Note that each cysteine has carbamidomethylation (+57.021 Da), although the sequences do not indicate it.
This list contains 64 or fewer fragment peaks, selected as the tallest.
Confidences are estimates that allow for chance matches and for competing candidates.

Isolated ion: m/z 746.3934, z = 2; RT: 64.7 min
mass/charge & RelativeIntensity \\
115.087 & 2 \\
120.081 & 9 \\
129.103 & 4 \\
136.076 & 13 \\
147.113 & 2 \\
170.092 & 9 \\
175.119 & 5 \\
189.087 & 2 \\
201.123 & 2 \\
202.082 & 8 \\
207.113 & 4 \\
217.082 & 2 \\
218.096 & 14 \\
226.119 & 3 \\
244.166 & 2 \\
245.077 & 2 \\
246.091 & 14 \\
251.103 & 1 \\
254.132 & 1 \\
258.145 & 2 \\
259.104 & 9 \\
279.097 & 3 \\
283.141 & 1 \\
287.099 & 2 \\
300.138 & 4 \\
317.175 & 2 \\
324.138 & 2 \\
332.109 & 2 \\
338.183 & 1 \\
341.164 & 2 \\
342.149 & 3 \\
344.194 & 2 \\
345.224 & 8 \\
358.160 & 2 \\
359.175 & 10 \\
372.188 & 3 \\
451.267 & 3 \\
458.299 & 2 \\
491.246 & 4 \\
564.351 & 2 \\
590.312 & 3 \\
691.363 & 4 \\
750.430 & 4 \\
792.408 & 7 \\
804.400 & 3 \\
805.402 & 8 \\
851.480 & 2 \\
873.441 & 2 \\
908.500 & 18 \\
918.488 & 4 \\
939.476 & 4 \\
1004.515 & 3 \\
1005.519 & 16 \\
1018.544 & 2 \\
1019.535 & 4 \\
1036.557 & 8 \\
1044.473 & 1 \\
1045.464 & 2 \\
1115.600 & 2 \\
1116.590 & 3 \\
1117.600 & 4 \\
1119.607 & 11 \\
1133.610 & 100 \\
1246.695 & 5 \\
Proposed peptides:
#1 NMLPQGTWILYR - 0.99
Modified residues: none
Elemental formula: C69H106N18O17S
Calculated monoisotopic mass: 1490.7704 Da
Mass error: +1.2 ppm
Share of listed intensity explained: 56%
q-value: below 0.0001
Neutral mass: 1490.772 Da
Ion assignments: 136.076 = Imm-Y, 175.119 = y1, 218.096 = a2, 226.119 = internal PQ, 246.091 = b2, 283.141 = internal PQG, 338.183 = y2, 341.164 = b3-H2O, 342.149 = b3-NH3, 359.175 = b3, 451.267 = y3, 564.351 = y4, 750.430 = y5, 851.480 = y6, 908.500 = y7, 1018.544 = y8-H2O, 1019.535 = y8-NH3, 1036.557 = y8, 1115.600 = y9-H2O, 1116.590 = y9-NH3, 1133.610 = y9, 1246.695 = y10

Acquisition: Enzyme used for proteolysis: trypsin. Acquisition was done on Q Exactive.